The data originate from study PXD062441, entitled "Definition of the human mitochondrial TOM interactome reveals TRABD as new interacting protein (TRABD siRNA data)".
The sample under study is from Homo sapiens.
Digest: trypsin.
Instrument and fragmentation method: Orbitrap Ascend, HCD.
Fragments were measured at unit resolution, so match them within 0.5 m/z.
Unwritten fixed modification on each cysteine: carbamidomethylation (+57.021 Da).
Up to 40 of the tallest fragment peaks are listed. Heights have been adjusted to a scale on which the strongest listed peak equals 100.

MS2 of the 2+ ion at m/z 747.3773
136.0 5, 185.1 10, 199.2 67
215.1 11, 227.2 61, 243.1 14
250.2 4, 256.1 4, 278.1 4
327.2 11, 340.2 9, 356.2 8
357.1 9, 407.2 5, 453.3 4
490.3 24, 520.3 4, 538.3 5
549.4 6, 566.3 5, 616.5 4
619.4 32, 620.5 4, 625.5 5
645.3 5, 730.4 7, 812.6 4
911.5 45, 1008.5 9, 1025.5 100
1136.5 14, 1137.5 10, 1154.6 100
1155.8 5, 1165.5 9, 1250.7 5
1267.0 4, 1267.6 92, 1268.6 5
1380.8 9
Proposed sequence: LLLENYEEYAAR[+10.0083] (99%)
Modifications: a heavy SILAC label on R12 | Chemical formula: C61[13C]6H102N12[15N]4O22 | Calculated mass: 1492.7437 Da | Error: -2.5 ppm | Explained intensity: 86% | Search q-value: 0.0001 | Taxon: Homo sapiens
Identified fragments:
- 136.0: Imm-Y
- 185.1: y1+
- 199.2: a2+
- 227.2: b2+
- 256.1: y2+
- 327.2: y3+
- 340.2: b3+
- 490.3: y4+
- 566.3: b5-NH3+
- 619.4: y5+
- 620.5: y5+ M+1
- 625.5: y10-H2O++
- 730.4: y6-H2O+
- 911.5: y7+
- 1008.5: y8-NH3+
- 1025.5: y8+
- 1136.5: y9-H2O+
- 1137.5: y9-H2O+ M+1
- 1154.6: y9+
- 1250.7: y10-NH3+
- 1267.6: y10+
- 1268.6: y10+ M+1
- 1380.8: y11+